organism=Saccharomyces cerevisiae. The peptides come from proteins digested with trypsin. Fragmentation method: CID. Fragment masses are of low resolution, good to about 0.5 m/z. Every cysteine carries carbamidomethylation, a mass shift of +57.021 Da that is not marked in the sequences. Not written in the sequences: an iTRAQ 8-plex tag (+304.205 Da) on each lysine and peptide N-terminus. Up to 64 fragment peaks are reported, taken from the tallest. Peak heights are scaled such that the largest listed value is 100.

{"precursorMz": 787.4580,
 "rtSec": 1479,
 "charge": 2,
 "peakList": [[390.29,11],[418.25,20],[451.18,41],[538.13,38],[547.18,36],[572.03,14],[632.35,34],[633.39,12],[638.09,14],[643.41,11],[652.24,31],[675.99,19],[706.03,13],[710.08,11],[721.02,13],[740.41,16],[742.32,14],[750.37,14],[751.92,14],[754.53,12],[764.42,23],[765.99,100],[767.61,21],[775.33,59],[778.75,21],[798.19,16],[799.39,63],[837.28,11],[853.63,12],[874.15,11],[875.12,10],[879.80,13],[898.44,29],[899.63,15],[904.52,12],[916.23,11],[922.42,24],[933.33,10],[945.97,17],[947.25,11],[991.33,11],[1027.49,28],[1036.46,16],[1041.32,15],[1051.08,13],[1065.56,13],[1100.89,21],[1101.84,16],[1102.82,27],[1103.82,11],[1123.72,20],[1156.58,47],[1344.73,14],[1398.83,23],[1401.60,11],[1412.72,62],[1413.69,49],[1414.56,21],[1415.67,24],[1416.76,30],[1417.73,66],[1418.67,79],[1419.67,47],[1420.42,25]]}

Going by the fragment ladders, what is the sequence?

The precursor is at m/z 787.4580, its charge is 2+, and its neutral mass is 1572.901 Da.

Starting from water plus a proton (19.018), the y series reads from the C-terminus:
y1 451.18: +432.16 = K(+304.21)
y2 538.13: +86.95 = S
y3 652.24: +114.11 = N
y4 799.39: +147.15 = F
y5 898.44: +99.05 = V
y6 1027.49: +129.05 = E
y7 1156.58: +129.09 = E
From the last y ion to the intact peptide (MH+): 417.33 = L/I with the terminal +304.21

For the b series, read from the N-terminus and start from a proton (1.007):
b1 418.25: +417.24 = L/I with the terminal +304.21
b2 547.18: +128.93 = E
b4 775.33: +228.15 = a gap that fits D + L/I, or E + V, or M + P, or N + N (order open)
b5 922.42: +147.09 = F
b6 1036.46: +114.04 = N
Going from the last b ion to the whole peptide (MH+ minus water): 519.44 = a gap that fits K(+304.21) + S (order open)

The peptide LEEVFNSK is the match, with a theoretical mass of 1572.897 Da. The steps do not tell L from I, so the letters chosen there are not shown by the ladders.

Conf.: 99%
Labelled peaks: 799.39 is y4, 775.33 is b4, 1156.58 is y7, 451.18 is y1, 538.13 is y2, 547.18 is b2, 652.24 is y3, 898.44 is y5, 1027.49 is y6, 922.42 is b5, 418.25 is b1, 1036.46 is b6, 899.63 is y5 isotope, 390.29 is a1